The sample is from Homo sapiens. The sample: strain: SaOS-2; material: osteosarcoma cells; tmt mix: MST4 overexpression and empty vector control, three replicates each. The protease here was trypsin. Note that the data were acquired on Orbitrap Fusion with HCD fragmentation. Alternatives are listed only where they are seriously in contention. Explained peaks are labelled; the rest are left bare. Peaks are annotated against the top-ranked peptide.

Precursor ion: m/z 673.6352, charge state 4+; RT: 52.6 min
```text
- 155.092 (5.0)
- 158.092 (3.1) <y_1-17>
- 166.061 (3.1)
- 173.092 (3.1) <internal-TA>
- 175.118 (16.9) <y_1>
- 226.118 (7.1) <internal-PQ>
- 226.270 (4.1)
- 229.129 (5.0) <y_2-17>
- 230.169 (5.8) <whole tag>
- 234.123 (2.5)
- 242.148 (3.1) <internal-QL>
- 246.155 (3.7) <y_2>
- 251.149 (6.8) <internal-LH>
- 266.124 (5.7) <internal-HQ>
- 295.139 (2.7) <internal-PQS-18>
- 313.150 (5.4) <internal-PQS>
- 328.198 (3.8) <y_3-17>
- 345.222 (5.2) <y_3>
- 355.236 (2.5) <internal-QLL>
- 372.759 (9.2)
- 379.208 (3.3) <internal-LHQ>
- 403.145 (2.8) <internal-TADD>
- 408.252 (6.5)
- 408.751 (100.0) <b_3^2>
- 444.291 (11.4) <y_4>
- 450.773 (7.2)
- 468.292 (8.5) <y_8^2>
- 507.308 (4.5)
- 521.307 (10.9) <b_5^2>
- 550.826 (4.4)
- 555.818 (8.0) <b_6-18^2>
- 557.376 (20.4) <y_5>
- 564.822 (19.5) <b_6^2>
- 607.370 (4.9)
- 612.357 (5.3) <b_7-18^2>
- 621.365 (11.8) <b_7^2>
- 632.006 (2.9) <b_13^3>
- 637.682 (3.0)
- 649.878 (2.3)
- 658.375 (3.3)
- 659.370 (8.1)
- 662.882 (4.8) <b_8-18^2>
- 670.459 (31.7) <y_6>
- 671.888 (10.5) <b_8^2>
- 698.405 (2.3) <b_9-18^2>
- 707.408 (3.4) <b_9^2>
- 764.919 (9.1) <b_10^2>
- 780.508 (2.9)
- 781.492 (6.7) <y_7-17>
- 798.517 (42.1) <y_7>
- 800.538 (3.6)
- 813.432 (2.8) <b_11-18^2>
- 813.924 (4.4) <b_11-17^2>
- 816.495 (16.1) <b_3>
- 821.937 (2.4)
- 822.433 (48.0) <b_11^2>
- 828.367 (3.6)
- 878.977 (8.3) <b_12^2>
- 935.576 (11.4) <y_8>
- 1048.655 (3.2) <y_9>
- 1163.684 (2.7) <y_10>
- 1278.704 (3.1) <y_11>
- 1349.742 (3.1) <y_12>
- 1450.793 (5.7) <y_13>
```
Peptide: [TMT6plex]-K[TMT6plex]NDPQSITADDLHQLLVVAR 0.99
Modified residues: a TMT 6/10/11-plex tag on the N-terminus and a TMT 6/10/11-plex tag on K1
Monoisotopic mass: 2690.5121 Da
Precursor error: -0.2 ppm
Intensity explained: 86%
Cleavages seen: 16 of 19
Observed mass: 2690.512 Da
Residues the ladder does not order: K1-D3, P4-Q5